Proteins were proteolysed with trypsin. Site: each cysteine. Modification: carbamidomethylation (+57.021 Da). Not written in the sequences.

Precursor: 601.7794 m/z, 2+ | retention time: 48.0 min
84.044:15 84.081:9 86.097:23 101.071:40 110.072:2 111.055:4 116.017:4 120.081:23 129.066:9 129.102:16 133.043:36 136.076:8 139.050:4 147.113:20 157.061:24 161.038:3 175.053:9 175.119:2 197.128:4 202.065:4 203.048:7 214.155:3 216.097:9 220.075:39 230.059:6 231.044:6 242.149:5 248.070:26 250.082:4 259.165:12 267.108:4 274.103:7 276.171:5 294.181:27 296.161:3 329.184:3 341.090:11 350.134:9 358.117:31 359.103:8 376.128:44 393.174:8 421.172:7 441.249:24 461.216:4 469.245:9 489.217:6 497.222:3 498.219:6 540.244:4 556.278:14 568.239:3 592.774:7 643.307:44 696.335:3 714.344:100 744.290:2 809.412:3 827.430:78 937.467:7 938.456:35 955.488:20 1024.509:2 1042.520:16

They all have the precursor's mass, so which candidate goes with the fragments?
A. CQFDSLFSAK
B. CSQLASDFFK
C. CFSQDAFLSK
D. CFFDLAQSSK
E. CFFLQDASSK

Candidate B: CSQLASDFFK. Number of matched b and y ions: 2 for A, 12 for B, 2 for C, 2 for D and 2 for E.

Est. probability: 0.99
Annotation: 84.044 immonium Q-NH3; 84.081 immonium K-NH3; 86.097 immonium L/I; 101.071 immonium Q; 120.081 immonium F; 129.102 y1-H2O; 133.043 a1; 147.113 y1; 214.155 QL-CO internal; 216.097 SQ internal; 220.075 a2; 230.059 b2-H2O; 242.149 QL internal; 248.070 b2; 274.103 ASD internal; 276.171 y2-H2O; 294.181 y2; 329.184 SQL internal; 350.134 SDF internal; 358.117 b3-H2O; 359.103 b3-NH3; 376.128 b3; 421.172 ASDF internal; 441.249 y3; 461.216 a4; 469.245 y8-H2O^2; 489.217 b4; 556.278 y4; 592.774 precursor-H2O^2; 643.307 y5; 696.335 y6-H2O; 714.344 y6; 809.412 y7-H2O; 827.430 y7; 938.456 y8-NH3; 955.488 y8; 1024.509 y9-H2O; 1042.520 y9